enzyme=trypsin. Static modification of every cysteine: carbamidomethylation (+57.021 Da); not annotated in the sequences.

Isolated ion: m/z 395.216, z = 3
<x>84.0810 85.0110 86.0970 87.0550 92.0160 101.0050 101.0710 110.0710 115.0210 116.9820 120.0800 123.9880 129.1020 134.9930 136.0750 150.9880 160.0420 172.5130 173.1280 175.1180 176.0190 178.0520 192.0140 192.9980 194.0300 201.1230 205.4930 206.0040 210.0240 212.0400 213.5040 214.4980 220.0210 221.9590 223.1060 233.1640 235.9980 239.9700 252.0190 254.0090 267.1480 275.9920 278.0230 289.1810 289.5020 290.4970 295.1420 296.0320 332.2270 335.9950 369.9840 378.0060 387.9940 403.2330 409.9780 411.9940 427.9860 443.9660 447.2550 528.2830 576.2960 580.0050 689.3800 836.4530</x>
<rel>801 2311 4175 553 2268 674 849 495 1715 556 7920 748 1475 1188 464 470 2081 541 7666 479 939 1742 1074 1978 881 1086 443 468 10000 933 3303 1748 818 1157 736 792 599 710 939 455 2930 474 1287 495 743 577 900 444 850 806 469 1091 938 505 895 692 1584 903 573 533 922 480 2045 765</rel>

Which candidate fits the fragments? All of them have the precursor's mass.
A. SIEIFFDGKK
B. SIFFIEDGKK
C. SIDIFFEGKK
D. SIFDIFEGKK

SIFFIEDGKK, listed as B.

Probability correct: 99%
Identified fragments: 84.0810 is immonium K-NH3, 86.0970 is immonium L/I, 120.0800 is immonium F, 129.1020 is y1-H2O, 173.1280 is a2, 201.1230 is b2, 332.2270 is y3, 447.2550 is y4, 576.2960 is y5, 689.3800 is y6, 836.4530 is y7